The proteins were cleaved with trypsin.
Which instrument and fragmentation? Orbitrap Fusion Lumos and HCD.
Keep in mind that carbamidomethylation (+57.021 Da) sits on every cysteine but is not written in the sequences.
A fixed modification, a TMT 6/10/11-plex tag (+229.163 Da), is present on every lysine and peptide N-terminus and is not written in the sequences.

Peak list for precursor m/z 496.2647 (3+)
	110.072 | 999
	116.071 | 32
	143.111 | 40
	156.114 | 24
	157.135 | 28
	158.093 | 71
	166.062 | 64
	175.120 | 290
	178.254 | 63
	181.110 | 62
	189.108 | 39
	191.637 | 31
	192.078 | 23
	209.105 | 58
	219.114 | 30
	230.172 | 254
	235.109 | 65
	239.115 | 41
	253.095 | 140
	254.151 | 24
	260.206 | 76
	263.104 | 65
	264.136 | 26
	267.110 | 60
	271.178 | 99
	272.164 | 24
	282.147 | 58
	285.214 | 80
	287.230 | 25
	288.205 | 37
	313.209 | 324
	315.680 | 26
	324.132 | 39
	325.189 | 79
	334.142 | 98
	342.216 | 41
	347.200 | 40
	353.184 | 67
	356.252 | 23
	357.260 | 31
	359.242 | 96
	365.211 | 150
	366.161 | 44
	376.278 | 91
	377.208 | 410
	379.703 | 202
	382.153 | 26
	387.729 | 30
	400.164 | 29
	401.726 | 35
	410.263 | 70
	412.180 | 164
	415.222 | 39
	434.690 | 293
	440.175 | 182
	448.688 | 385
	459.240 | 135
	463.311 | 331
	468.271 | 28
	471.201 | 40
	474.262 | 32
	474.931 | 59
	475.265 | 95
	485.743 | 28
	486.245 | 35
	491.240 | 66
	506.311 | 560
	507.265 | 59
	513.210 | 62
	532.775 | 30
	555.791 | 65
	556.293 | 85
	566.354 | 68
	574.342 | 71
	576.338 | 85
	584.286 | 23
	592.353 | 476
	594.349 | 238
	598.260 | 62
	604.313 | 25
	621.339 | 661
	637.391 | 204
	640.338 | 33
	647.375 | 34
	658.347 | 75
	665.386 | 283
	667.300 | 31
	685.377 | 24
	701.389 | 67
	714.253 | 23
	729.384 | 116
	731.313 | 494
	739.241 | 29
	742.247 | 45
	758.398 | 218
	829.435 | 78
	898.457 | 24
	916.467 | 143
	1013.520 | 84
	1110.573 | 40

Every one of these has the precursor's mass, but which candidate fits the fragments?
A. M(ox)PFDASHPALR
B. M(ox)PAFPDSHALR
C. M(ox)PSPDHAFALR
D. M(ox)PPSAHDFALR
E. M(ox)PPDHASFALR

The answer is D, M(ox)PPSAHDFALR. Count the b and y ions that match: 10 for A, 9 for B, 14 for C, 19 for D and 12 for E.

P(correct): 99%
Peak annotations: 175.120 is y1, 288.205 is y2, 359.242 is y3, 506.311 is y4, 621.339 is y5, 758.398 is y6, 379.703 is y6++, 829.435 is y7, 415.222 is y7++, 916.467 is y8, 1013.520 is y9, 507.265 is y9++, 1110.573 is y10, 555.791 is y10++, 377.208 is b1, 474.262 is b2, 658.347 is b4, 729.384 is b5, 491.240 is b7++, 158.093 is y1-NH3, 271.178 is y2-NH3, 342.216 is y3-NH3, 604.313 is y5-NH3, 898.457 is y8-H2O, 410.263 is b2-CH4SO, 594.349 is b4-CH4SO, 640.338 is b4-H2O, 665.386 is b5-CH4SO, 701.389 is a5, 474.931 is prec-CH4SO+++, 181.110 is int. AH-CO, 209.105 is int. AH, 219.114 is int. FA, 235.109 is int. DF-CO, 253.095 is int. HD, 263.104 is int. DF, 264.136 is int. PPS-H2O, 282.147 is int. PPS, 324.132 is int. AHD, 334.142 is int. DFA, 353.184 is int. PPSA, 400.164 is int. HDF, 471.201 is int. AHDF, 110.072 is H immonium, 230.172 is cleaved tag, 475.265 is prec-CH4SO+++ isotope, 556.293 is y10++ isotope